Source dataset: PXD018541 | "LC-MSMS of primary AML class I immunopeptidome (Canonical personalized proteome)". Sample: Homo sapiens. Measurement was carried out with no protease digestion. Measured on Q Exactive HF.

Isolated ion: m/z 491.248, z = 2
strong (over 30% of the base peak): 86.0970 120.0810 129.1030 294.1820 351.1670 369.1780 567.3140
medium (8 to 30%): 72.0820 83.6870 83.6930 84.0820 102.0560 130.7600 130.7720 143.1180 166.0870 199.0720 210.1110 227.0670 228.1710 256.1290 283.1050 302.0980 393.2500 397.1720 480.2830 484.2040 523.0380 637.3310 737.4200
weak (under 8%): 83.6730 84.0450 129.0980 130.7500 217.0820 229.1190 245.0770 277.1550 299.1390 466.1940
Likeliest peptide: EDGISSVKF 0.99
Modifications: none; Formula: C43H68N10O16; Explained intensity: 55%; Measured neutral mass: 980.481 Da
Peak labels:
166.0870,y1
294.1820,y2
393.2500,y3
480.2830,y4
567.3140,y5
737.4200,y7
245.0770,b2
302.0980,b3
277.1550,y2-NH3
227.0670,b2-H2O
397.1720,b4-H2O
484.2040,b5-H2O
102.0560,a1
217.0820,a2
228.1710,VK internal
72.0820,immonium V
84.0450,immonium E-H2O
84.0820,immonium K-NH3
86.0970,immonium L/I
120.0810,immonium F